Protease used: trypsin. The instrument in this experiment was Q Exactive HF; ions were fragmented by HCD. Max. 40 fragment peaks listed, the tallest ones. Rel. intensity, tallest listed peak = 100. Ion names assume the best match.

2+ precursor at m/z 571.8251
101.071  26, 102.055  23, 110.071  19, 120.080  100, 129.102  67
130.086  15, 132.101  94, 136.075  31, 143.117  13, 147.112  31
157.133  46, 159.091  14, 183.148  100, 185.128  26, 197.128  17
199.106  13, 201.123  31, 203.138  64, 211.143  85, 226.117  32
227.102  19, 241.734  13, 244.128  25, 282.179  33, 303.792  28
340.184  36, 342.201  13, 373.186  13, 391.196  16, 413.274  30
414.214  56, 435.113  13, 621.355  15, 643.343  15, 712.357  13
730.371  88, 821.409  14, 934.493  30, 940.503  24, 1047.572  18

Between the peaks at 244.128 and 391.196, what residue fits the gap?
Gap: 147.068 | Match: phenylalanine (F) | Residue mass: 147.068

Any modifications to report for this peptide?
None.

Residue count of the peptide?
Its length is 10 residues.

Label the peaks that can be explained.
132.101 is y1 +I, 203.138 is y2 +A, 413.274 is y4 +PL, 244.128 is b2 +DK, 391.196 is b3 +F, 730.371 is b6 +PEL, 414.214 is b7 2+ +P, 940.503 is b8 +L, 185.128 is y2-H2O, 226.117 is b2-H2O, 227.102 is b2-NH3, 373.186 is b3-H2O, 712.357 is b6-H2O, 183.148 is LP-CO internal, 211.143 is LP internal, 282.179 is PLA internal, 340.184 is PEL internal, 621.355 is PELPLA internal, 102.055 is immonium E, 120.080 is immonium F

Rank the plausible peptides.
DKFPELPLAI
Est. probability: 99%

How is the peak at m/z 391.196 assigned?
The m/z 391.196 peak is b3, meaning the first 3 residues (DKF), charge 1+.

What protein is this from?
Delta-aminolevulinic acid dehydratase (LOC116296922, A0A6P8HWX5, Actinia tenebrosa), residues 269 to 278.

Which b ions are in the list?
b2, b3, b6, b7 and b8.

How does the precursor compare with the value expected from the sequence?
The calculated m/z comes out at 571.8264, for an error of -2.3 ppm.